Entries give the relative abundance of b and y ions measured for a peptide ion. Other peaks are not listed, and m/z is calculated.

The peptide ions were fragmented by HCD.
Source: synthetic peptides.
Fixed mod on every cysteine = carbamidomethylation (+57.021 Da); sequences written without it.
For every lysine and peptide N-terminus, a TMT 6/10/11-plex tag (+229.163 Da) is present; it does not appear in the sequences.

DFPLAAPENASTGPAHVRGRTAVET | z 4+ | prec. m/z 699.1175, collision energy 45
975.493	4% "y19 2+"
926.967	3% "y18 2+"
862.445	8% "y17 2+"
844.477	12% "b6"
805.424	4% "y16 2+"
773.440	36% "b5"
769.905	8% "y15 2+"
733.384	5% "y7"
726.389	4% "y14 2+"
702.402	53% "b4"
676.362	5% "y6"
675.865	7% "y13 2+"
647.355	3% "y12 2+"
589.318	26% "b3"
563.310	2% "y10 2+"
492.266	100% "b2"
345.197	54% "b1"
120.066	2% "y1"

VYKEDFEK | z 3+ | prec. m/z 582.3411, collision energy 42
1093.629	6% "b5"
896.456	20% "y5"
767.414	25% "y4"
708.892	28% "y7 2+"
685.374	9% "b7 2+"
652.387	73% "y3"
627.361	10% "y6 2+"
620.853	6% "b6 2+"
547.318	100% "b5 2+"
505.318	26% "y2"
492.302	27% "b2"
489.805	15% "b4 2+"
425.284	9% "b3 2+"
376.276	80% "y1"
329.239	81% "b1"

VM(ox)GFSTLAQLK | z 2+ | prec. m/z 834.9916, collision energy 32
1340.745	24% "y10"
1293.707	21% "b10"
1193.709	35% "y9"
1180.623	28% "b9"
1136.688	13% "y8"
1052.565	24% "b8"
989.619	46% "y7"
981.528	21% "b7"
902.587	28% "y6"
868.444	16% "b6"
801.540	34% "y5"
767.396	13% "b5"
688.456	53% "y4"
680.364	18% "b4"
617.418	43% "y3"
533.295	9% "b3"
489.360	53% "y2"
476.274	21% "b2"
376.276	100% "y1"
329.239	85% "b1"

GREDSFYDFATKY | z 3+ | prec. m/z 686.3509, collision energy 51
1199.553	5% "b8"
921.463	2% "b6"
774.394	6% "b5"
711.424	5% "y4"
687.362	25% "b4"
673.814	1% "b9 2+"
640.387	11% "y3"
600.280	15% "b8 2+"
572.335	5% "b3"
542.767	3% "b7 2+"
539.339	14% "y2"
461.235	5% "b6 2+"
443.293	5% "b2"
387.701	15% "b5 2+"
344.185	100% "b4 2+"
287.192	5% "b1"
286.671	15% "b3 2+"
222.150	10% "b2 2+"
182.081	3% "y1"

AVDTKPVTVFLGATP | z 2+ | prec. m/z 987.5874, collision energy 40
1687.019	1% "b12"
1516.914	1% "b10"
1369.846	2% "b9"
1270.777	5% "b8"
1169.729	5% "b7"
1070.661	3% "b6"
879.532	4% "b13 2+"
844.013	33% "b12 2+"
815.503	19% "b11 2+"
758.961	67% "b10 2+"
685.426	86% "b9 2+"
635.892	100% "b8 2+"
616.350	9% "b4"
585.368	41% "b7 2+"
515.303	48% "b3"
400.276	12% "b2"
301.207	22% "b1"
217.118	14% "y2"
116.071	19% "y1"

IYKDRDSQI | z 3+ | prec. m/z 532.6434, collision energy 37
732.914	6% "b8 2+"
668.885	25% "b7 2+"
627.338	38% "y8 2+"
618.321	44% "y5"
545.806	6% "y7 2+"
489.805	100% "b4 2+"
432.291	31% "b3 2+"
343.254	31% "b1"
132.102	19% "y1"

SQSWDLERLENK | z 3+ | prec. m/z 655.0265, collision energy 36
1130.673	2% "y7"
1075.526	14% "b7"
946.483	14% "b6"
833.399	88% "b5"
823.939	8% "y11 2+"
794.402	4% "b11 2+"
759.909	11% "y10 2+"
737.380	13% "b10 2+"
732.445	27% "y4"
718.372	7% "b4"
716.393	6% "y9 2+"
672.859	2% "b9 2+"
623.354	5% "y8 2+"
619.361	31% "y3"
616.317	14% "b8 2+"
565.840	100% "y7 2+"
532.293	14% "b3"
509.298	3% "y6 2+"
490.319	30% "y2"
445.261	16% "b2"
444.777	24% "y5 2+"
376.276	19% "y1"
317.202	14% "b1"

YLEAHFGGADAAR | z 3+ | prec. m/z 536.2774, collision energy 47
764.369	15% "y8"
706.397	35% "b4"
635.360	100% "b3"
617.300	31% "y7"
560.279	5% "y6"
552.787	1% "b8 2+"
506.318	47% "b2"
503.257	1% "y5"
432.220	5% "y4"
422.232	4% "b5 2+"
393.234	64% "b1"
317.193	48% "y3"
246.156	4% "y2"
175.119	45% "y1"

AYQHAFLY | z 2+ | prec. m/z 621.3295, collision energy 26
947.494	4% "b6"
800.425	14% "b5"
729.388	11% "b4"
650.330	2% "y5"
592.329	14% "b3"
530.792	44% "b7 2+"
474.250	100% "b6 2+"
464.271	1% "b2"
442.234	2% "y3"
400.716	92% "b5 2+"
365.198	33% "b4 2+"
295.165	4% "y2"
182.081	1% "y1"

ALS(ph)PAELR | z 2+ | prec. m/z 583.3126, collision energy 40
878.422	4% "b6"
749.380	3% "b5"
585.336	71% "y5"
488.283	2% "y4"
417.246	6% "y3"
414.291	21% "b2"
301.207	39% "b1"
288.203	100% "y2"
175.119	59% "y1"

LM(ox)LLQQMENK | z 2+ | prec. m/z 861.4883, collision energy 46
1119.603	4% "y7"
1006.519	3% "y6"
878.460	8% "y5"
750.402	19% "y4"
716.458	3% "b4"
619.361	18% "y3"
603.374	8% "b3"
490.319	41% "y2"
376.276	44% "y1"
343.254	100% "b1"

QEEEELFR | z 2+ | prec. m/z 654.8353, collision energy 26
1134.552	59% "b7"
987.483	80% "b6"
951.442	33% "y7"
874.399	100% "b5"
822.399	32% "y6"
745.357	46% "b4"
693.357	26% "y5"
616.314	35% "b3"
564.314	38% "y4"
487.271	35% "b2"
435.271	51% "y3"
358.229	32% "b1"
322.187	4% "y2"
175.119	83% "y1"

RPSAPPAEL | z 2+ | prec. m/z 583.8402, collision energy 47
906.536	2% "b7"
835.499	1% "b6"
738.446	1% "b5"
641.393	15% "b4"
570.356	7% "b3"
526.287	12% "y5"
518.293	2% "b8 2+"
483.324	2% "b2"
453.772	8% "b7 2+"
429.234	6% "y4"
418.253	40% "b6 2+"
386.271	18% "b1"
369.727	100% "b5 2+"
321.200	15% "b4 2+"
261.145	2% "y2"
132.102	10% "y1"

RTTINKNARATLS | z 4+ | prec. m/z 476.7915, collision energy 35
602.354	67% "y9 2+"
453.282	33% "b8 3+"
429.603	67% "b7 3+"
193.639	33% "b1 2+"
106.050	100% "y1"